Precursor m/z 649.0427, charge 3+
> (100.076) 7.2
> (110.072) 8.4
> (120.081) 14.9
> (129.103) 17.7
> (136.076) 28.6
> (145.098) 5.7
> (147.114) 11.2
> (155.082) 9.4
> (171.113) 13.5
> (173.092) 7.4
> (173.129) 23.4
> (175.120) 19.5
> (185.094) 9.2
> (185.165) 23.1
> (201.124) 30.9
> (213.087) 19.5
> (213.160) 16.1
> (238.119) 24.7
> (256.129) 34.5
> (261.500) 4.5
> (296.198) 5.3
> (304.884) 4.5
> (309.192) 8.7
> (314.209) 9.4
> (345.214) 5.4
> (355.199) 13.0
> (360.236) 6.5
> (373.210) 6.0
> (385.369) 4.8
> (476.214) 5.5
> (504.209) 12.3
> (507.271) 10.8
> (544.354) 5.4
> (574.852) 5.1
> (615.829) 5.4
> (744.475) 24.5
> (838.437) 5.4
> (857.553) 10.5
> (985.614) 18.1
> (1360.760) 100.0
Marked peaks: 175.120 = y1, 360.236 = y3, 544.354 = y5, 744.475 = y7, 857.553 = y8, 985.614 = y9, 574.852 = y10^2, 1360.760 = y12, 173.092 = b2, 373.210 = b4, 155.082 = b2-H2O, 256.129 = b3-H2O, 355.199 = b4-H2O, 145.098 = a2, 345.214 = a4, 171.113 = internal IG, 173.129 = internal TV-CO, 185.094 = internal PD-CO, 185.165 = internal VI-CO, 201.124 = internal TV, 213.087 = internal PD, 213.160 = internal VI, 296.198 = internal TVI-H2O, 314.209 = internal TVI, 504.209 = internal PDYQ, 136.076 = immonium Y
Sequences that fit:
1. ATTVIVPDYQLSLAIGKR (near certain)
PTMs: none
Chemical formula: C88H149N23O26
Precursor mass error: +1.0 ppm
Explained intensity: 78%
Backbone bonds with an ion: 10 of 17
Protein's organism: Bacillus subtilis
Neutral mass: 1944.106 Da
Residues whose order the peaks leave open: A1-T2, T3-V4, I5-V6, P7-D8, S12-L13, A14-I15, G16-K17

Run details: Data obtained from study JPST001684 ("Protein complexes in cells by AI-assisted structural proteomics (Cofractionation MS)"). The analysed material came from Bacillus subtilis subsp. subtilis str. 168. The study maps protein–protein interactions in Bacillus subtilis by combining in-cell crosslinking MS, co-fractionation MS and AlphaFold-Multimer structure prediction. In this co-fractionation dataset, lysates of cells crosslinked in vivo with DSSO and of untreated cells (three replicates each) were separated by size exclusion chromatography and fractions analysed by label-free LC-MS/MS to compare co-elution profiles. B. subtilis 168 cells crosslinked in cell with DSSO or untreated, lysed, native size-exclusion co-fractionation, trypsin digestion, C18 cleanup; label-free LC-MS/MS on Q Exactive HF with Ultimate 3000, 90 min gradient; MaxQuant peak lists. Sample details: strain: 168. Enzymatic digestion was performed using trypsin.